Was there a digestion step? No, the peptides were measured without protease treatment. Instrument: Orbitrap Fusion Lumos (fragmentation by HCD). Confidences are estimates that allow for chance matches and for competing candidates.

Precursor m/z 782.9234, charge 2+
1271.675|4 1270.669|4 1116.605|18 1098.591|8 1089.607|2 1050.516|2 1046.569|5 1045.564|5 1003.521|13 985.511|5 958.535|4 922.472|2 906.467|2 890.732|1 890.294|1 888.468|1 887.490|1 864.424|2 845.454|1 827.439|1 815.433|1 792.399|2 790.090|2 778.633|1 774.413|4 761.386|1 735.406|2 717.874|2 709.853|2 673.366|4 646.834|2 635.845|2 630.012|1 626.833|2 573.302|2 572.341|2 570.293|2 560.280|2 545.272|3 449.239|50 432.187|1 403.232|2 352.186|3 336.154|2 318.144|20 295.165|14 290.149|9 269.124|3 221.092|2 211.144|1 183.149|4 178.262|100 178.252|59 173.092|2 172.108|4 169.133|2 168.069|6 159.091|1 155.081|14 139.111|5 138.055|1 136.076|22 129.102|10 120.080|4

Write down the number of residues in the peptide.
Its length is 15 residues.

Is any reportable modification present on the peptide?
No, nothing to report.

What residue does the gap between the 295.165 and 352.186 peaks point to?
They sit 57.021 apart, and that matches glycine (G) (residue mass 57.021).

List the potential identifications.
- IPGNYKLTASAPGYL 99%

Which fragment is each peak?
295.165 -> y2, 352.186 -> y3, 449.239 -> y4, 211.144 -> b2, 545.272 -> b5, 673.366 -> b6, 887.490 -> b8, 958.535 -> b9, 1045.564 -> b10, 1116.605 -> b11, 1270.669 -> b13, 635.845 -> b13 2+, 761.386 -> y8-H2O, 1098.591 -> b11-H2O, 626.833 -> b13-H2O 2+, 183.149 -> a2, 774.413 -> precursor-NH3 2+, 269.124 -> internal PGN, 318.144 -> internal PGY, 432.187 -> internal PGNY, 560.280 -> internal PGNYK, 136.076 -> Imm-Y, 1046.569 -> b10 M+1, 1271.675 -> b13 M+1

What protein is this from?
Carboxypeptidase E (CPE, P16870), residues 415 to 429.